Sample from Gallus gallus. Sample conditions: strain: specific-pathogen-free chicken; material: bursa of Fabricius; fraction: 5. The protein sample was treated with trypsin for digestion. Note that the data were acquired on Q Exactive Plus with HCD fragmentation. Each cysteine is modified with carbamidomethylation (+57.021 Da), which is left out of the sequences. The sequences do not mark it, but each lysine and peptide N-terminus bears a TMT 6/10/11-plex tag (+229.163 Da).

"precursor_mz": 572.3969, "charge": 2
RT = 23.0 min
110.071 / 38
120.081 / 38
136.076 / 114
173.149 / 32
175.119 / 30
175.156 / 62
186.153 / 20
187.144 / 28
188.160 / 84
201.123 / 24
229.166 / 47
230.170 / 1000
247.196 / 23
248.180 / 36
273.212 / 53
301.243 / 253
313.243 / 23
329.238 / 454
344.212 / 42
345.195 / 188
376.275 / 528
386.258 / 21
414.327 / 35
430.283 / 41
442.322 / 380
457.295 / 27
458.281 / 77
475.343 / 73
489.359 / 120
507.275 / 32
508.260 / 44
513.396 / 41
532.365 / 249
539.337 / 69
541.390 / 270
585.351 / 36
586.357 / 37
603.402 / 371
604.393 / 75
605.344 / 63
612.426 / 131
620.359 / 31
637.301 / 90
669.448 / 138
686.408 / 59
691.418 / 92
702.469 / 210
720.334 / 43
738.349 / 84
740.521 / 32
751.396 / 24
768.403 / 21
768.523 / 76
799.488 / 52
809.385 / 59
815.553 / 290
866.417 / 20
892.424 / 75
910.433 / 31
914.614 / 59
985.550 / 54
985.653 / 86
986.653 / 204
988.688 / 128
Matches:
#1 VLVAGVK 0.99
Modified residues: only the fixed ones
Chemical formula: C48[13C]8H100N10[15N]2O12
Theoretical neutral mass: 1142.7793 Da
Mass error: -0.0 ppm
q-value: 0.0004
Source protein: Mevalonate kinase (MVK, A0A8V0ZEQ7)
Observed mass: 1142.779 Da
Stretches of unproven order: none
Fragment annotation:
230.17: whole tag
301.24: a1
329.24: b1
376.28: y1
414.33: a2
442.32: b2
475.34: y2
513.40: a3
532.37: y3
541.39: b3
603.40: y4
612.43: b4
669.45: b5
702.47: y5
740.52: a6
768.52: b6
815.55: y6